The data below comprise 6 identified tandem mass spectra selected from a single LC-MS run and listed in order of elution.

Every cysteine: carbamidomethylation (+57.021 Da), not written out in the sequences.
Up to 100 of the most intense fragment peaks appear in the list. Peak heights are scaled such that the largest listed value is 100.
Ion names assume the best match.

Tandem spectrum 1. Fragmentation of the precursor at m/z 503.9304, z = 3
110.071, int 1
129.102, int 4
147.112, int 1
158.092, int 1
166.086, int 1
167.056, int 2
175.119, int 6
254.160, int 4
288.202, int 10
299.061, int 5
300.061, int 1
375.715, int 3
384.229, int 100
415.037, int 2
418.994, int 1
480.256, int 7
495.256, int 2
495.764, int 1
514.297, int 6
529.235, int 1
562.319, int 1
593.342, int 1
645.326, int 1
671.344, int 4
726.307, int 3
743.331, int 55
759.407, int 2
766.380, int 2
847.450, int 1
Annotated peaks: [(158.092, "y1-NH3+"), (175.119, "y1+"), (254.160, "PR internal"), (288.202, "y2+"), (375.715, "y6-NH3++"), (384.229, "y6++"), (480.256, "PRPE internal"), (514.297, "y4+"), (529.235, "b4+"), (593.342, "PRPEL internal"), (726.307, "b6-NH3+"), (743.331, "b6+")]
Top candidate: NREEVDPRPELR
How sure: 90%
Monoisotopic mass: 1508.7696 Da; Precursor mass error: -0.1 ppm; Measured neutral mass: 1508.769 Da

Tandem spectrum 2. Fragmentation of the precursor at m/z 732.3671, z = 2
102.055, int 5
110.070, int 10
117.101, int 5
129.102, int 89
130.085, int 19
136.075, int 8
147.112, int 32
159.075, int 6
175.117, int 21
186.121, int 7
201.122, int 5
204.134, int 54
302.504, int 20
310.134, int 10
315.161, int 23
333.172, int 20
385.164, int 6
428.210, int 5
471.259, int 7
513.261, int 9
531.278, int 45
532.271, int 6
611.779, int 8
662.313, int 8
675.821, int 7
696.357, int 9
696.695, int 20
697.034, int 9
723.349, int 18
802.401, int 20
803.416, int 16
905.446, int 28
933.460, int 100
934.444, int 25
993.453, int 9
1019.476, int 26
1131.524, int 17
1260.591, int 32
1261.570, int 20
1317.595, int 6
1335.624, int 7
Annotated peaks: [(102.055, "imm E"), (129.102, "y1-H2O+"), (130.085, "y1-NH3+"), (136.075, "imm Y"), (147.112, "y1+"), (186.121, "y2-H2O+"), (201.122, "b2+"), (204.134, "y2+"), (315.161, "b3+"), (333.172, "y3+"), (471.259, "b4+"), (513.261, "y5-H2O+"), (531.278, "y5+"), (662.313, "y6+"), (675.821, "y12++"), (723.349, "p-H2O++"), (802.401, "b7+"), (933.460, "b8+"), (993.453, "y9+"), (1260.591, "b11+"), (1317.595, "b12+")]
Top candidate: LSNRPAYMPTEGK
How sure: 99%
Monoisotopic mass: 1462.7238 Da; Precursor mass error: -2.9 ppm; Measured neutral mass: 1462.720 Da

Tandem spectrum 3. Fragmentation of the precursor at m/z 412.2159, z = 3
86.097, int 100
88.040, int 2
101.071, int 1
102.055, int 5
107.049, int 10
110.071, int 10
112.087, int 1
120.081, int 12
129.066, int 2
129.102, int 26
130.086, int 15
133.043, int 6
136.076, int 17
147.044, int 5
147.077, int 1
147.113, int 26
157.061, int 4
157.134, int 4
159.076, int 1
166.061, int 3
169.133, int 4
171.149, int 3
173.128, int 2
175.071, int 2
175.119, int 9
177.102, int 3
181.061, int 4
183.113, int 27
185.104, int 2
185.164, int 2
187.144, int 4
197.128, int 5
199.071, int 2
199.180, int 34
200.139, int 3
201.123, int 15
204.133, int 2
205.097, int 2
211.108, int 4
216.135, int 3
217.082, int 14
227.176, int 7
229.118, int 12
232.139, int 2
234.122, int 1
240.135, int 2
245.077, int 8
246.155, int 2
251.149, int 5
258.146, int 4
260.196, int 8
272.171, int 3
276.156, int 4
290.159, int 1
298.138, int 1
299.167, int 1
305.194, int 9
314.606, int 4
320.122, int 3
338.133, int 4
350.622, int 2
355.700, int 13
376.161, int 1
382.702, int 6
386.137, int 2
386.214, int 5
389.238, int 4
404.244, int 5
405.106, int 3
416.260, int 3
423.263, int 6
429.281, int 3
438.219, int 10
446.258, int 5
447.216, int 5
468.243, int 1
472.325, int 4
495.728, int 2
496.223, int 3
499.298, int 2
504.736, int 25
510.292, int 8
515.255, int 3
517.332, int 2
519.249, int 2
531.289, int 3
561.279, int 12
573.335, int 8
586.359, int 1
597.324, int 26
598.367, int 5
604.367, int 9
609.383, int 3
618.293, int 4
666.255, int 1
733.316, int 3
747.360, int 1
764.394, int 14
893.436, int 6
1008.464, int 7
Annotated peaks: [(86.097, "imm L/I"), (88.040, "imm D"), (102.055, "imm E"), (129.102, "y1-H2O+"), (130.086, "y1-NH3+"), (133.043, "imm C(cam)"), (147.113, "y1+"), (199.180, "a2+"), (201.123, "LD-CO internal"), (216.135, "SK internal"), (217.082, "DE-CO internal"), (227.176, "b2+"), (229.118, "LD internal"), (245.077, "DE internal"), (258.146, "y2-H2O+"), (276.156, "y2+"), (376.161, "CSK internal"), (382.702, "y6++"), (389.238, "y3+"), (405.106, "DEC internal"), (438.219, "y7-H2O++"), (447.216, "y7++"), (495.728, "y8-H2O++"), (496.223, "y8-NH3++"), (504.736, "y8++"), (517.332, "y4+"), (561.279, "y9++"), (586.359, "y5-H2O+"), (604.367, "y5+"), (747.360, "y6-NH3+"), (764.394, "y6+"), (893.436, "y7+"), (1008.464, "y8+")]
Top candidate: LLDECSKLEK
How sure: 99%
Monoisotopic mass: 1233.6275 Da; Precursor mass error: -1.3 ppm; Species: Nasonia vitripennis; Measured neutral mass: 1233.626 Da

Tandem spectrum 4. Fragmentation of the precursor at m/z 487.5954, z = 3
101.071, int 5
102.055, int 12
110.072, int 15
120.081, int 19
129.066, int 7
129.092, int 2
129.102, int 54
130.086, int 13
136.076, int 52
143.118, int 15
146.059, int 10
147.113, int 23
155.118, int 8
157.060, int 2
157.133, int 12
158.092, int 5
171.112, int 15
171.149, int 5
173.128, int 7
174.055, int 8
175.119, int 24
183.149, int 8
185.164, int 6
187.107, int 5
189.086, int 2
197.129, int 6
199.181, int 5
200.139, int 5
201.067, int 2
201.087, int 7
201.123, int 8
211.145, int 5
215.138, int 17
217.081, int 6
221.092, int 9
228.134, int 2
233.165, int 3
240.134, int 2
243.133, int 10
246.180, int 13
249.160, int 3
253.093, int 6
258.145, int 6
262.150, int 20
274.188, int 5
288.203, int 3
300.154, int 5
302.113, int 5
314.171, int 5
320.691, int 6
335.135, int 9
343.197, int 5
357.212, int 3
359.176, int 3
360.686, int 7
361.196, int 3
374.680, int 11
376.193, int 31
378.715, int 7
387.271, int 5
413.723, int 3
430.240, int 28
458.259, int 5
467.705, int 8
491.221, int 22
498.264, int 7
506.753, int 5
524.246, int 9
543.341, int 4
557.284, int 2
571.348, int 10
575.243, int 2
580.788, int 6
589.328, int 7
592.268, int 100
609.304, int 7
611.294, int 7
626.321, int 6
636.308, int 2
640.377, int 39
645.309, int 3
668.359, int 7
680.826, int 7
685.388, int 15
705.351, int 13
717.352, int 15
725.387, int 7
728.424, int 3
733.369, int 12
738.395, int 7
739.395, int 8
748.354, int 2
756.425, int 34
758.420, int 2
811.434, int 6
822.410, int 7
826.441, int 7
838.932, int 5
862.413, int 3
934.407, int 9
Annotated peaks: [(102.055, "imm E"), (158.092, "y1-NH3+"), (175.119, "y1+"), (211.145, "b2-NH3+"), (343.197, "b6++"), (357.212, "b3+"), (376.193, "y3+"), (378.715, "b7++"), (458.259, "b4+"), (491.221, "y4+"), (571.348, "b5+"), (575.243, "y5-NH3+"), (592.268, "y5+"), (668.359, "b6-NH3+"), (685.388, "b6+"), (705.351, "y6+"), (739.395, "b7-NH3+"), (756.425, "b7+")]
Top candidate: KVETLNAITDSNR
How sure: 99%
Monoisotopic mass: 1459.7631 Da; Precursor mass error: +0.9 ppm; Measured neutral mass: 1459.764 Da

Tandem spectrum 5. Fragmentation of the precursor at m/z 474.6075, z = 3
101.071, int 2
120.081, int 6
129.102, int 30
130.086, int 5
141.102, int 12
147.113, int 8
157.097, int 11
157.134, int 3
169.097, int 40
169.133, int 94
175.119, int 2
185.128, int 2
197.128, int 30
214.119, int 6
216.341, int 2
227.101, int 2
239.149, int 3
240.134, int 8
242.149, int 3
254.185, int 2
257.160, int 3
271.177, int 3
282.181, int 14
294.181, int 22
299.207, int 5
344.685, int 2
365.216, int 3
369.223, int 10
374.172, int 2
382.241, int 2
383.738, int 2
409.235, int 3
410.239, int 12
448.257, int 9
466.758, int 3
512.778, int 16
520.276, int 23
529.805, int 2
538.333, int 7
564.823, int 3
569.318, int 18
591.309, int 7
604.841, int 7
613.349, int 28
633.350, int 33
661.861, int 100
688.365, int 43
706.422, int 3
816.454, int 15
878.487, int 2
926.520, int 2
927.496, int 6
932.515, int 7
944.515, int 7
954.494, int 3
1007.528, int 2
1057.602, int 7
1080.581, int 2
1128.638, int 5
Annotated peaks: [(101.071, "imm Q"), (120.081, "imm F"), (129.102, "y1-H2O+"), (130.086, "y1-NH3+"), (141.102, "PA-CO internal"), (147.113, "y1+"), (157.134, "AI-CO internal"), (169.097, "PA internal"), (169.133, "a2+"), (185.128, "AI internal"), (197.128, "b2+"), (227.101, "PE internal"), (242.149, "IQ internal"), (257.160, "QK internal"), (282.181, "PAI internal"), (294.181, "b3+"), (344.685, "y6++"), (365.216, "b4+"), (374.172, "PEF internal"), (409.235, "y11+++"), (410.239, "PAIQ internal"), (520.276, "y4+"), (538.333, "PAIQK internal"), (564.823, "b11++"), (591.309, "y5+"), (604.841, "y11-NH3++"), (613.349, "y11++"), (688.365, "y6+"), (816.454, "y7+"), (927.496, "y8-NH3+"), (944.515, "y8+"), (1057.602, "y9+"), (1128.638, "b11+")]
Top candidate: PVPAIQKPAPEFK
How sure: 90%
Monoisotopic mass: 1420.8078 Da; Precursor mass error: -5.0 ppm; Species: Nasonia vitripennis; Measured neutral mass: 1420.801 Da

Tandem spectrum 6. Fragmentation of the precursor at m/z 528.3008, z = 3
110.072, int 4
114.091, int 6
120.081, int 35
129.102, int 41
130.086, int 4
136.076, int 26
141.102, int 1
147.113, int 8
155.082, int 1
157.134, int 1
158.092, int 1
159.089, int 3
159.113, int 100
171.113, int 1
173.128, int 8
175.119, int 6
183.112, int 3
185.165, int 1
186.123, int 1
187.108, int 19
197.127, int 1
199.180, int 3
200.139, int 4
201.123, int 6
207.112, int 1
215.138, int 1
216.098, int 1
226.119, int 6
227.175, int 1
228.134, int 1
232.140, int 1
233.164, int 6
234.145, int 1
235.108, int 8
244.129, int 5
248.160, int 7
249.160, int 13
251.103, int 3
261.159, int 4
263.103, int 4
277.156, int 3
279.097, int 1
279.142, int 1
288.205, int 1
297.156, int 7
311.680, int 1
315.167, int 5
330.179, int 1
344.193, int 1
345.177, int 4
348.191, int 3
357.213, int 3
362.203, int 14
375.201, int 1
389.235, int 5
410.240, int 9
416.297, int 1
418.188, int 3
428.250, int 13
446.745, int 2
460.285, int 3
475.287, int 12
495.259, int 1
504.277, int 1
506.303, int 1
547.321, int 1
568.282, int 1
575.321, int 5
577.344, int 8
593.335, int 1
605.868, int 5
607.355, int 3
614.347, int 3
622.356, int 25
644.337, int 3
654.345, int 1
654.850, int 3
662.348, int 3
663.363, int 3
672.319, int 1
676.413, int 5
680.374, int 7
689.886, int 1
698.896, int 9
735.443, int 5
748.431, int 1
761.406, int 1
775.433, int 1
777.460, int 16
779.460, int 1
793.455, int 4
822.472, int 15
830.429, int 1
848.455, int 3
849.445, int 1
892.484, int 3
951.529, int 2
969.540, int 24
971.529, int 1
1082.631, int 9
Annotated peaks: [(120.081, "imm F"), (129.102, "y1-H2O+"), (130.086, "y1-NH3+"), (147.113, "y1+"), (159.113, "a2+"), (171.113, "VA internal"), (173.128, "SI-CO internal"), (183.112, "SI-H2O internal"), (187.108, "b2+"), (200.139, "IN-CO internal"), (201.123, "SI internal"), (207.112, "FS-CO internal"), (216.098, "NT internal"), (228.134, "IN internal"), (233.164, "LF-CO internal"), (235.108, "FS internal"), (244.129, "DK internal"), (248.160, "y2+"), (261.159, "LF internal"), (311.680, "y5++"), (315.167, "ADK internal"), (330.179, "LFS-H2O internal"), (344.193, "y3-H2O+"), (345.177, "y3-NH3+"), (348.191, "LFS internal"), (357.213, "DKL internal"), (362.203, "y3+"), (375.201, "FIN internal"), (428.250, "ADKL internal"), (475.287, "y4+"), (495.259, "FSIF internal"), (605.868, "y10++"), (614.347, "b6+"), (622.356, "y5+"), (689.886, "y12-H2O++"), (698.896, "y12++"), (735.443, "y6+"), (748.431, "y13++"), (822.472, "y7+"), (848.455, "b8+"), (951.529, "y8-H2O+"), (969.540, "y8+"), (1082.631, "y9+")]
Top candidate: SVADKLFSIFINTK
How sure: 99%
Monoisotopic mass: 1581.8766 Da; Precursor mass error: +2.5 ppm; Measured neutral mass: 1581.881 Da

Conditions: Organism: Nasonia vitripennis. Digestion: trypsin. The mass spectrometer was Q Exactive HF.